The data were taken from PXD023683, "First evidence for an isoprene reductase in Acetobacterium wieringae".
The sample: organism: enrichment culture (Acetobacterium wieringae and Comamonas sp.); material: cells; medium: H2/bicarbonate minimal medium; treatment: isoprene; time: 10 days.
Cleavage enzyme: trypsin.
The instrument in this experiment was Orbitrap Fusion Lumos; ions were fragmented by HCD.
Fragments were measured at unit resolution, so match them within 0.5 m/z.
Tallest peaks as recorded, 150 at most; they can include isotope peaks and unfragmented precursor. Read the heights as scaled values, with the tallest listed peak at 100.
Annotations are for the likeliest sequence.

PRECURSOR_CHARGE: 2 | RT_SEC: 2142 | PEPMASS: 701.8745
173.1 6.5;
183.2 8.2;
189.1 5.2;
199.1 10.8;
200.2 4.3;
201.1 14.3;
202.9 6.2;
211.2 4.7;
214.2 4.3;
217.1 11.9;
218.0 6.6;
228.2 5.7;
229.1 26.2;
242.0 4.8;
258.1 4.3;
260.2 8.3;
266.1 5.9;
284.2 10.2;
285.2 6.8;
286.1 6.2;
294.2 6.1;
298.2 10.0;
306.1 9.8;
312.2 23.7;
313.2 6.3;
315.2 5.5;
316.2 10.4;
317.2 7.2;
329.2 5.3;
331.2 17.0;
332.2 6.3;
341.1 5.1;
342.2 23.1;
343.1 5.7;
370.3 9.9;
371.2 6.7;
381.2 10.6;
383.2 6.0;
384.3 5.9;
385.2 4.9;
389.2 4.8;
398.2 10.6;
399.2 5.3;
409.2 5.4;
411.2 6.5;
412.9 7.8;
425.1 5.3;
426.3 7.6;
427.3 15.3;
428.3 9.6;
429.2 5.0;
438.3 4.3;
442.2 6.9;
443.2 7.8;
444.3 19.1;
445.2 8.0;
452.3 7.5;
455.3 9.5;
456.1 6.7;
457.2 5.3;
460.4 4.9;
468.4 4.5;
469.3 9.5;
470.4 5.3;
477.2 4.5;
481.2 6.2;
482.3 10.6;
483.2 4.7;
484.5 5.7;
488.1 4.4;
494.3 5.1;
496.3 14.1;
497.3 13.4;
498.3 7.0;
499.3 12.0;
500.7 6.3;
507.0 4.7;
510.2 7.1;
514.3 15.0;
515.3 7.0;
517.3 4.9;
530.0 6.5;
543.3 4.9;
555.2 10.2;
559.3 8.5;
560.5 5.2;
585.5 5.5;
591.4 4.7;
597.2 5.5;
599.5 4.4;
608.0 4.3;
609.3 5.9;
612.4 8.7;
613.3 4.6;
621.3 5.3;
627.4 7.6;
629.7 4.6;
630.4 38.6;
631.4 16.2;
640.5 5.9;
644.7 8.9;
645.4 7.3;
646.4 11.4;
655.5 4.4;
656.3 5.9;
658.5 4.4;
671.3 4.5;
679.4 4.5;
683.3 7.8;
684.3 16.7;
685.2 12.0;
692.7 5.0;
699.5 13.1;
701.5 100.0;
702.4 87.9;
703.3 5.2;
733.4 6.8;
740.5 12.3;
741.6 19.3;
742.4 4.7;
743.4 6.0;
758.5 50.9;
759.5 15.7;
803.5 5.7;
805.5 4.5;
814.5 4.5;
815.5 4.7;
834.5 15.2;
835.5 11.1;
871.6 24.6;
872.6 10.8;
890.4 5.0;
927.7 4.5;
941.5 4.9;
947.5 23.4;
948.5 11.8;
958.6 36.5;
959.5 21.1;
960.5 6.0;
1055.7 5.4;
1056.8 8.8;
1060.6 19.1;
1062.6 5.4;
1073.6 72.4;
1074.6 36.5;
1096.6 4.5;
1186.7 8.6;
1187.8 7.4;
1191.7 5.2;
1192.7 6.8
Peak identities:
mz,ion
260.2,y2 +LK
331.2,y3 +A
444.3,y4 +L
559.3,y5 +D
630.4,y6 +A
758.5,y7 +Q
871.6,y8 +I
958.6,y9 +S
1073.6,y10 +D
1186.7,y11 +I
217.1,b2 +ES
445.2,b4 +ID
645.4,b6 +SI
612.4,y6-H2O
740.5,y7-H2O
199.1,b2-H2O
312.2,b3-H2O
514.3,b5-H2O
189.1,a2
515.3,b5-H2O isotope
613.3,y6-H2O isotope
631.4,y6 isotope
759.5,y7 isotope
872.6,y8 isotope
1074.6,y10 isotope
1187.8,y11 isotope
First choice: ESIDSIQADLALK, 0.99
Molecular formula: C60H103N15O23 | Calculated monoisotopic mass: 1401.7351 Da | Precursor error: -0.5 ppm | Bonds covered: 10 of 12 | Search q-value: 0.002 | Precursor neutral mass: 1401.734 Da